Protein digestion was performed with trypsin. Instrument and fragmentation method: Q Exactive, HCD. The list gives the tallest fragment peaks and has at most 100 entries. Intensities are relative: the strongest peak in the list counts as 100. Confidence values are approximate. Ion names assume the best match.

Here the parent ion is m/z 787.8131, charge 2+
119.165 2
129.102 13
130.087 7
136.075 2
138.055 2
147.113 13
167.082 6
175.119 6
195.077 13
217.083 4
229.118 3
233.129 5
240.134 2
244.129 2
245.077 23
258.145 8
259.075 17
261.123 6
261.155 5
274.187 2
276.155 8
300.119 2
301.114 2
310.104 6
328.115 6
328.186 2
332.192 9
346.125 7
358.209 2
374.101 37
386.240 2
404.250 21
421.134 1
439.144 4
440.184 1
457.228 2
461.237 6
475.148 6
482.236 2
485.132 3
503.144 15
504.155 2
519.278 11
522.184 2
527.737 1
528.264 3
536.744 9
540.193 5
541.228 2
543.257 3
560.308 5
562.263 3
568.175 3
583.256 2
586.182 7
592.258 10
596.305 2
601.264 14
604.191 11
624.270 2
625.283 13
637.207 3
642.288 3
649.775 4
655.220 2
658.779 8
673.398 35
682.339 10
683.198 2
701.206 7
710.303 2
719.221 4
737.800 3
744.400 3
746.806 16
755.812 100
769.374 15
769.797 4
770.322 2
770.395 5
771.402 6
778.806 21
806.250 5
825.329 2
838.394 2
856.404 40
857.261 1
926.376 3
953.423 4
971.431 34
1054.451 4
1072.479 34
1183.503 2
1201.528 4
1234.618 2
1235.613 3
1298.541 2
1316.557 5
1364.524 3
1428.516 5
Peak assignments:
147.113 y1
276.155 y2
404.250 y3
519.278 y4
682.339 y5
769.374 y6
856.404 y7
971.431 y8
1072.479 y9
536.744 y9 2+
1201.528 y10
601.264 y10 2+
1316.557 y11
658.779 y11 2+
259.075 b2
374.101 b3
503.144 b4
604.191 b5
719.221 b6
806.250 b7
1428.516 b12
129.102 y1-H2O
130.087 y1-NH3
258.145 y2-H2O
386.240 y3-H2O
838.394 y7-H2O
953.423 y8-H2O
527.737 y9-H2O 2+
1183.503 y10-H2O
592.258 y10-H2O 2+
1298.541 y11-H2O
649.775 y11-H2O 2+
195.077 b2-CH4SO
310.104 b3-CH4SO
439.144 b4-CH4SO
485.132 b4-H2O
540.193 b5-CH4SO
586.182 b5-H2O
655.220 b6-CH4SO
701.206 b6-H2O
475.148 a4
755.812 precursor-CH4SO 2+
778.806 precursor-H2O 2+
217.083 internal TD
244.129 internal DK
245.077 internal DE
328.115 internal DET-H2O
346.125 internal DET
136.075 imm. Y
Proposed peptides:
  [-17.0265]-QM[+15.9949]DETDSSYDKEK (prob. 99%)
Modified residues: cyclisation to pyroglutamate on the N-terminus and oxidation on M2; Molecular formula: C63H95N15O30S; Theoretical neutral mass: 1573.6090 Da; Explained intensity: 74%; Residues the ladder does not order: Q1-M2